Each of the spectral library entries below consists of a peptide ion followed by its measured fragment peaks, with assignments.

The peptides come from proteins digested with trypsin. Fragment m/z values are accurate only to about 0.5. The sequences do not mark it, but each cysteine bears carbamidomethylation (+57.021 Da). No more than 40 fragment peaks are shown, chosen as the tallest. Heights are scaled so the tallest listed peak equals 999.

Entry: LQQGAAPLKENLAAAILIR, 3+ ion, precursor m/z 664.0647
242.1 90 b2
401.4 57 y3
439.3 67
514.4 153 y4
569.3 66 b6
577.9 196
583.8 52
585.5 203 y5
586.6 52 y5 iso1
593.0 70
614.7 89
618.6 110
620.7 95
623.7 120 b12-H2O^2+
624.4 54
632.6 173 b12^2+
637.0 227
638.1 89
672.7 89
691.1 52
695.5 75
703.4 60
711.8 394 y13^2+
727.6 545 y7
728.6 94 y7 iso1
739.2 82 b15^2+
747.2 328 y14^2+
766.6 63
779.7 63
782.7 125 y15^2+
795.6 73 b16^2+
801.7 68
811.3 719 y16^2+
837.6 61
840.8 77 y8
852.0 80 b17^2+
852.8 72
866.8 767
875.3 999 y17^2+
876.1 66
Confidence in the match: 99%

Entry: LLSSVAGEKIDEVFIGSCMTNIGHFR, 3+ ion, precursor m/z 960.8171
516.3 333 y4
629.4 192 y5
640.6 143 y11^2+
672.0 118
688.5 107
697.2 245 y12^2+
743.4 223 y6
771.5 112
842.5 107
844.5 474 y7
845.5 232 y7 iso1
885.5 266 b9
920.4 529
921.1 999
975.6 286 y8
1062.8 157 y18^2+
1064.7 120
1113.6 133 b11
1135.7 267 y9
1136.8 155 y9 iso1
1155.9 538 y20^2+
1156.8 143
1191.4 674 y21^2+
1192.2 190
1222.7 303 y10
1223.7 189 y10 iso1
1242.8 139 b12
1262.6 177 y11-NH3
1279.7 919 y11
1280.7 743 y11 iso1
1284.4 120 y23^2+
1328.0 321 y24^2+
1328.8 106
1341.8 213 b13
1343.0 116 b13 iso1
1392.9 159 y12
1393.9 136 y12 iso1
1489.0 145 b14
1539.9 132 y13
1602.1 129 b15
Confidence in the match: 99%